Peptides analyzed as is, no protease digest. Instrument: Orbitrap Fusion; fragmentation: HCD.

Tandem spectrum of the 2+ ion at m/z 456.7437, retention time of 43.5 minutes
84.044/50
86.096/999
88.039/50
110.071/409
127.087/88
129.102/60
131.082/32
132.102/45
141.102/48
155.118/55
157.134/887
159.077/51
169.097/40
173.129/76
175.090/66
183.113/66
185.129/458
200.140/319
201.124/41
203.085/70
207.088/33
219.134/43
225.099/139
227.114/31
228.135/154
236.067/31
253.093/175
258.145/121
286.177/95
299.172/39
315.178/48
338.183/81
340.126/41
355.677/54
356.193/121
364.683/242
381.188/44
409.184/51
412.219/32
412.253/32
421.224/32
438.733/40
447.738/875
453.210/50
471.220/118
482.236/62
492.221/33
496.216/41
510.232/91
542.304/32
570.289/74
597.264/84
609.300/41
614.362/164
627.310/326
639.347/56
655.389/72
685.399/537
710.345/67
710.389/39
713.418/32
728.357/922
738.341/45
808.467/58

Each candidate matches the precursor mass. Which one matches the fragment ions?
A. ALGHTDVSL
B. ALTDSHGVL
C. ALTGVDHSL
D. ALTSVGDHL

C.

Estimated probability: 99%
Fragment annotation:
y(1): 132.102
y(2): 219.134
y(3): 356.193
y(4): 471.220
y(5): 570.289
y(6): 627.310
y(7): 728.357
y(7)++: 364.683
y(8)++: 421.224
b(2): 185.129
b(3): 286.177
y(2)-H2O: 201.124
y(3)-H2O: 338.183
y(4)-H2O: 453.210
y(6)-H2O: 609.300
y(7)-H2O: 710.345
y(7)-H2O++: 355.677
y(8)-H2O++: 412.219
a(2): 157.134
parent-H2O++: 447.738
int. TG-CO: 131.082
int. TG: 159.077
int. HS-H2O: 207.088
int. HS: 225.099
int. DH: 253.093
int. TGV: 258.145
int. DHS: 340.126
int. GVDH: 409.184
immonium L/I: 86.096
immonium D: 88.039
immonium H: 110.071